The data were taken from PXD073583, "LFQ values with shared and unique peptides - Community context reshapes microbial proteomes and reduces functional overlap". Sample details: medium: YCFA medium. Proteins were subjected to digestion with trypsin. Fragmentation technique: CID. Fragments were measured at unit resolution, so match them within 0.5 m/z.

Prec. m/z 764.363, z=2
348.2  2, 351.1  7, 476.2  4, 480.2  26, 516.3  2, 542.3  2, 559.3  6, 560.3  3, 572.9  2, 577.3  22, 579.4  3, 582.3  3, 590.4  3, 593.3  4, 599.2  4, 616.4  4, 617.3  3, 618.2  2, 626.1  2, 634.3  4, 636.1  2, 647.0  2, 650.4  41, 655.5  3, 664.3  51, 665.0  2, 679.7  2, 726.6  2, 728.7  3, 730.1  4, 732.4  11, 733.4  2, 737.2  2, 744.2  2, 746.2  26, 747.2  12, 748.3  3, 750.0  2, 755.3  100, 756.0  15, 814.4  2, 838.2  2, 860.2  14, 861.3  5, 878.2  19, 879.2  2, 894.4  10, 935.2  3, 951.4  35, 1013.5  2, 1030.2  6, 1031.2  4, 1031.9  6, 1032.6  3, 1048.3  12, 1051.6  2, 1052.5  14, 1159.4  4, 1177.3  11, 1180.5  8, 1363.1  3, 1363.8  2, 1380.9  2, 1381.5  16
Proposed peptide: AEM[Oxidation]QTGMLGIEGFK
Match confidence: confident
Modifications: oxidation on M3
Formula: C65H106N16O22S2
Calculated mass: 1526.7109 Da
Share of listed intensity explained: 72%
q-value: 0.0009
Source protein: Lyzozyme M1 (1,4-beta-N-acetylmuramidase), GH25 family (SAMN02745229_03251, A0A1M6BYF4)
Protein's organism: Butyrivibrio fibrisolvens
Neutral mass: 1526.711 Da
Identified fragments: {"b3": 348.2, "y3": 351.1, "y4": 480.2, "b5-H2O": 559.3, "b5": 577.3, "y5": 593.3, "y6": 650.4, "y12 2+": 664.3, "precursor-H2O 2+": 755.3, "precursor-NH3 2+": 756.0, "b8-H2O": 860.2, "b8": 878.2, "b8 isotope": 879.2, "y8": 894.4, "b9": 935.2, "y9": 951.4, "b10": 1048.3, "y10": 1052.5, "b11-H2O": 1159.4, "b11": 1177.3, "y11": 1180.5, "b13": 1381.5}